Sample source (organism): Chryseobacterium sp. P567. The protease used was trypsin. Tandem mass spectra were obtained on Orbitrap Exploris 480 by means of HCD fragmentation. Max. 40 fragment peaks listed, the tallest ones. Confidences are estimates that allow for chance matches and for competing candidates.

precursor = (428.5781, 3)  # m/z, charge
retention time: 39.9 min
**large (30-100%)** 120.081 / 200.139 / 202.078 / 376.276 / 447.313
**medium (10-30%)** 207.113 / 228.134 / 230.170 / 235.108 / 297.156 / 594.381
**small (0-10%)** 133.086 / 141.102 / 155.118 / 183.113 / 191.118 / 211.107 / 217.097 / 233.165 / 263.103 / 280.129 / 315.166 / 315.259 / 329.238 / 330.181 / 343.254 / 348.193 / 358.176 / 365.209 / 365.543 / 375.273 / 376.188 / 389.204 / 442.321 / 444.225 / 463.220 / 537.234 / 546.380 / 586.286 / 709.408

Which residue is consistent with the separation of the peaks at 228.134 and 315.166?
The residue matching the gap of 87.032 is serine (S), residue mass 87.032.

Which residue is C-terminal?
Lysine, i.e. K.

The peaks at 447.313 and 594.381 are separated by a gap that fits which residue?
It works out to 147.068, which fits phenylalanine (F) (residue mass 147.068).

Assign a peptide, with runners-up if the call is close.
1) NISFLDFAK[+229.1629], secure, 99%

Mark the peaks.
  376.276 y1 +K[+229.1629]
  447.313 y2 +A
  594.381 y3 +F
  709.408 y4 +D
  228.134 b2 +NI
  315.166 b3 +S
  211.107 b2-NH3
  297.156 b3-H2O
  444.225 b4-H2O
  200.139 a2
  207.113 internal SF-CO
  217.097 internal SF-H2O
  235.108 internal SF
  263.103 internal DF
  330.181 internal ISF-H2O
  348.193 internal ISF
  376.188 internal FLD
  463.220 internal SFLD
  120.081 imm(F)
  230.170 tag ion

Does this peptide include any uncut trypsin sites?
Missed sites: 0.